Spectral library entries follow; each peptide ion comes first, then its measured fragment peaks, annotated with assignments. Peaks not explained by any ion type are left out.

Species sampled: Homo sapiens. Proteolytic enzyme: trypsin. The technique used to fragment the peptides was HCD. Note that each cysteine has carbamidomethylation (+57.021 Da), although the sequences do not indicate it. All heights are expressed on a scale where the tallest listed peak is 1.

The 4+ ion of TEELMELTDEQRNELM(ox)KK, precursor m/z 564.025
129.103 / 0.22 = y(1)-H2O, 130.086 / 0.06 = y(1)-NH3, 147.113 / 0.12 = y(1), 197.129 / 0.13 = internal LT-H2O, 203.103 / 0.38 = a(2), 213.087 / 0.06 = b(2)-H2O, 215.140 / 0.25 = internal LT, 231.098 / 0.38 = b(2), 243.135 / 0.12 = internal EL, 261.091 / 0.16 = internal ME,
275.209 / 0.08 = y(2), 342.130 / 0.06 = b(3)-H2O, 360.141 / 0.30 = b(3), 455.214 / 0.07 = b(4)-H2O, 469.902 / 0.11 = y(11)+++, 473.226 / 0.24 = b(4), 531.789 / 0.10 = y(8)++, 586.254 / 0.08 = b(5)-H2O, 587.304 / 0.06 = y(9)-H2O++, 596.313 / 0.29 = y(9)++,
604.259 / 0.10 = b(5), 621.826 / 0.20 = y(10)-CH4SO++, 653.827 / 0.60 = y(10)++, 672.352 / 0.37 = y(11)-CH4SO++, 695.342 / 0.08 = y(11)-H2O++, 704.350 / 1.00 = y(11)++, 715.293 / 0.11 = b(6)-H2O, 733.302 / 0.15 = b(6), 738.337 / 0.07 = b(12)++, 751.887 / 0.11 = y(12)-H2O++,
760.893 / 0.41 = y(12)++, 793.412 / 0.09 = y(13)-CH4SO++, 816.411 / 0.16 = y(13)-H2O++, 825.415 / 0.30 = y(13)++, 890.932 / 0.17 = y(14)++
Match probability: 0.99

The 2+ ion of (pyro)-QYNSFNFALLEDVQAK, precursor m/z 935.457
101.072 / 0.13 = imm(Q), 120.081 / 0.41 = imm(F), 129.103 / 0.31 = y(1)-H2O, 130.087 / 0.06 = y(1)-NH3, 136.076 / 0.29 = imm(Y), 147.113 / 0.17 = y(1), 174.088 / 0.04 = internal NS-CO, 184.072 / 0.10 = internal NS-H2O, 185.129 / 0.05 = internal AL, 200.140 / 0.04 = y(2)-H2O,
202.082 / 0.05 = internal NS, 218.150 / 0.06 = y(2), 228.135 / 0.05 = internal VQ, 235.108 / 0.04 = internal SF, 247.108 / 0.17 = a(2), 262.119 / 0.19 = internal FN, 275.103 / 0.13 = b(2), 328.199 / 0.05 = y(3)-H2O, 329.183 / 0.17 = y(3)-NH3, 333.155 / 0.10 = internal NFA,
343.163 / 0.11 = internal DVQ, 346.209 / 0.23 = y(3), 349.152 / 0.06 = internal NSF, 358.162 / 0.04 = internal LED, 389.146 / 0.42 = b(3), 445.277 / 0.19 = y(4), 448.184 / 0.14 = a(4), 458.168 / 1.00 = b(4)-H2O, 476.179 / 0.42 = b(4), 560.303 / 0.25 = y(5),
605.236 / 0.24 = b(5)-H2O, 623.246 / 0.06 = b(5), 671.341 / 0.05 = y(6)-H2O, 689.347 / 0.44 = y(6), 737.290 / 0.07 = b(6), 802.431 / 0.56 = y(7), 867.333 / 0.06 = b(7)-NH3, 884.358 / 0.70 = b(7), 915.515 / 0.45 = y(8), 955.388 / 0.04 = b(8),
986.554 / 0.55 = y(9), 1133.620 / 0.31 = y(10), 1230.642 / 0.05 = y(11)-NH3, 1247.666 / 0.36 = y(11), 1394.727 / 0.04 = y(12)
Match probability: 0.99

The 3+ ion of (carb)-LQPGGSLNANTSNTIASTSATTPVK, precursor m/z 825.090
101.071 / 1.00 = imm(Q), 129.102 / 0.50 = a(1), 147.112 / 0.19 = y(1), 157.097 / 0.58 = b(1), 257.160 / 0.12 = a(2), 285.155 / 0.57 = b(2), 343.233 / 0.48 = y(3), 616.366 / 0.10 = y(6), 804.445 / 0.15 = y(8), 891.477 / 0.44 = y(9),
962.513 / 0.84 = y(10), 1075.608 / 0.21 = y(11), 1086.057 / 0.16 = y(23)-H2O++, 1086.545 / 0.36 = y(23)-NH3++, 1095.055 / 0.90 = y(23)++, 1096.536 / 0.25 = b(11)
Match probability: 0.99

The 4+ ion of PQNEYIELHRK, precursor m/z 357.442
220.640 / 0.13 = y(3)++, 226.119 / 0.57 = b(2), 277.182 / 0.24 = y(4)++, 303.213 / 0.21 = y(2), 322.150 / 0.12 = b(3)-H2O, 323.135 / 0.11 = b(3)-NH3, 332.698 / 0.75 = y(5)-H2O++, 340.162 / 0.57 = b(3), 341.704 / 0.51 = y(5)++, 398.246 / 1.00 = y(6)++,
440.274 / 0.50 = y(3), 469.204 / 0.70 = b(4), 479.777 / 0.17 = y(7)++, 536.297 / 0.12 = internal ELHR, 553.362 / 0.75 = y(4), 682.402 / 0.71 = y(5)
Match probability: 0.99